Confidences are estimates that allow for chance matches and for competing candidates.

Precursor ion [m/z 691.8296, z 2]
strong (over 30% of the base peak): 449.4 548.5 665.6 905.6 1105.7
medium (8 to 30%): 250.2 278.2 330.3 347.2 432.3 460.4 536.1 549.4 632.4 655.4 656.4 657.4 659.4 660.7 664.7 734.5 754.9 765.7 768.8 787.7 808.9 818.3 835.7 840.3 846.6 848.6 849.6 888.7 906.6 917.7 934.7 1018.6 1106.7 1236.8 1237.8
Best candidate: (+57.02)-GYSLGNWVC(+57.02)AAK, probability 50%
Measured neutral mass: 1381.645 Da
What each peak is: y4 (449.4) | y5 (548.5) | y6 (734.5) | y7 (848.6) | y8 (905.6) | y9 (1018.6) | y10 (1105.7) | b2 (278.2) | b8 (934.7) | b11 (1236.8) | y4-NH3 (432.3) | b3-H2O (347.2) | b4-H2O (460.4) | b6-NH3 (632.4) | a2 (250.2) | y5 M+1 (549.4) | y7 M+1 (849.6) | y8 M+1 (906.6) | y10 M+1 (1106.7)

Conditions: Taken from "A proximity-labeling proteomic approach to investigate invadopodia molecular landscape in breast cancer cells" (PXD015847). In terms of species, the sample is from Homo sapiens. Conditions of this sample: strain: MDA-MB-231; material: cells; extract: avidin pulldown of biotinylated proteins. The protein sample was treated with trypsin for digestion. Spectra were acquired on LTQ Orbitrap Velos. The fragment scans are low resolution (about ±0.5 m/z).